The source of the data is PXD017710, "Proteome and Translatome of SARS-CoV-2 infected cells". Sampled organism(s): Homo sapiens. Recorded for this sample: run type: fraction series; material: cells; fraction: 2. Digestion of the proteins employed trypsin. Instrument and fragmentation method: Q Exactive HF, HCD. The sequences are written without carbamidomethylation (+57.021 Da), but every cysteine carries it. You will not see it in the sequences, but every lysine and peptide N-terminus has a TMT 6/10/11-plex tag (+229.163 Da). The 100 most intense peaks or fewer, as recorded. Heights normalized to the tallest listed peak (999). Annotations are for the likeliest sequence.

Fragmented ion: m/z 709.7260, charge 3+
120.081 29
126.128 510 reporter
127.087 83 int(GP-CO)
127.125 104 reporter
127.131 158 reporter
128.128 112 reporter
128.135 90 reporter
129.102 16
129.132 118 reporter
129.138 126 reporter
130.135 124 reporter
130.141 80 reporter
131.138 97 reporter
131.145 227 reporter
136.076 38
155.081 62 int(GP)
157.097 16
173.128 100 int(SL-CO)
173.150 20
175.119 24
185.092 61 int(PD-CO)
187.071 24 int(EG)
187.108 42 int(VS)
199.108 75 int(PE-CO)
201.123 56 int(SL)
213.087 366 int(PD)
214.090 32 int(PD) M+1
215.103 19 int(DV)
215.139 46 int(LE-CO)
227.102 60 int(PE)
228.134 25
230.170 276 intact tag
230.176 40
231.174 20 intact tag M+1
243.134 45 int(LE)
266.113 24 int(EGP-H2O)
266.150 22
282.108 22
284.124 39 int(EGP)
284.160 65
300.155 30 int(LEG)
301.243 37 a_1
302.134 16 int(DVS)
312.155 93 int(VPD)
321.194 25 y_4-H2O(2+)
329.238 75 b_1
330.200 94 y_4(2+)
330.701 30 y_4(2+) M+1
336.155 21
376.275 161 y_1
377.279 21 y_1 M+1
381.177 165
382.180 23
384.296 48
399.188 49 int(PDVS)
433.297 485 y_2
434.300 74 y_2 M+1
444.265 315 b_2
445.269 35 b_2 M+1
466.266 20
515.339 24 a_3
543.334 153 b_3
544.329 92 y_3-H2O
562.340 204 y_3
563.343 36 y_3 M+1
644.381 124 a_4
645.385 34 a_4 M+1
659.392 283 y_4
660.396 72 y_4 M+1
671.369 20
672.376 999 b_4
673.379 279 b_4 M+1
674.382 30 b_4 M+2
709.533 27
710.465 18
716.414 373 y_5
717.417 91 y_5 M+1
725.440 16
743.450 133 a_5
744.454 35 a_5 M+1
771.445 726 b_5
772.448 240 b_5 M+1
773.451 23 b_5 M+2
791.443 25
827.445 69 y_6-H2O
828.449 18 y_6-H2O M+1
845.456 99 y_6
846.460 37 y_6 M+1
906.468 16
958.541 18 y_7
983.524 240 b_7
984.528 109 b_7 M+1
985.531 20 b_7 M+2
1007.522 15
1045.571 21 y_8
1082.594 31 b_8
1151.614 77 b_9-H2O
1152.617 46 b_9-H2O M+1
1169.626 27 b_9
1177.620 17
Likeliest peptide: VDVEVPDVSLEGPEGK
Estimated confidence: 99%
Modified residues: only the fixed ones; Theoretical neutral mass: 2126.1513 Da; Precursor error: +2.3 ppm; Stretches of unproven order: P6-D7